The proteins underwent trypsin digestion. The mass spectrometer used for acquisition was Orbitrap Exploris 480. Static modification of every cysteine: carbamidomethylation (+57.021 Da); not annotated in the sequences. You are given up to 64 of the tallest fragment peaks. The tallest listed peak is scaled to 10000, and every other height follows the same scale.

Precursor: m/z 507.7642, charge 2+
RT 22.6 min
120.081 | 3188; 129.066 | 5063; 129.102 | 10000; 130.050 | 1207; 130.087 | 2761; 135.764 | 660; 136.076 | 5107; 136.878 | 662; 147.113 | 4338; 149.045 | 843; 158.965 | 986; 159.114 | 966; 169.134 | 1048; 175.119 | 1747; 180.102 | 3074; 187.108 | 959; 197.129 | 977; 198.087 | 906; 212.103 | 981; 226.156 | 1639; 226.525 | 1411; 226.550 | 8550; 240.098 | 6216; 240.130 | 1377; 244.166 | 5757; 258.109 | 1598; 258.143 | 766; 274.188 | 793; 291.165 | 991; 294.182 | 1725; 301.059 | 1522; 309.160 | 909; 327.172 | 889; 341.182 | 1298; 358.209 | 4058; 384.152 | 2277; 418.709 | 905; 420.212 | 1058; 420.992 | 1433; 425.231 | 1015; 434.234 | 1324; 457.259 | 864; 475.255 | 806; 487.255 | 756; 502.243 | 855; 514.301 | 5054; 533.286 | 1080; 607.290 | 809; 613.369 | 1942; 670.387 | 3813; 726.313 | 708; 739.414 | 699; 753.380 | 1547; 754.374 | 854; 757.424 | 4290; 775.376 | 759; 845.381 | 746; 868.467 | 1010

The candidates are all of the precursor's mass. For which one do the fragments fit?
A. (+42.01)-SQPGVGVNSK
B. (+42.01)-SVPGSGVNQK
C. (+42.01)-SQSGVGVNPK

Candidate C.

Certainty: very strong, 99%
Labelled peaks: 129.102 = y1-H2O+, 130.050 = b1+, 130.087 = y1-NH3+, 147.113 = y1+, 226.156 = y2-H2O+, 240.098 = b2-H2O+, 244.166 = y2+, 258.109 = b2+, 341.182 = y3-NH3+, 358.209 = y3+, 384.152 = b4-H2O+, 434.234 = y9-H2O++, 514.301 = y5+, 613.369 = y6+, 670.387 = y7+, 739.414 = y8-H2O+, 757.424 = y8+, 868.467 = y9-NH3+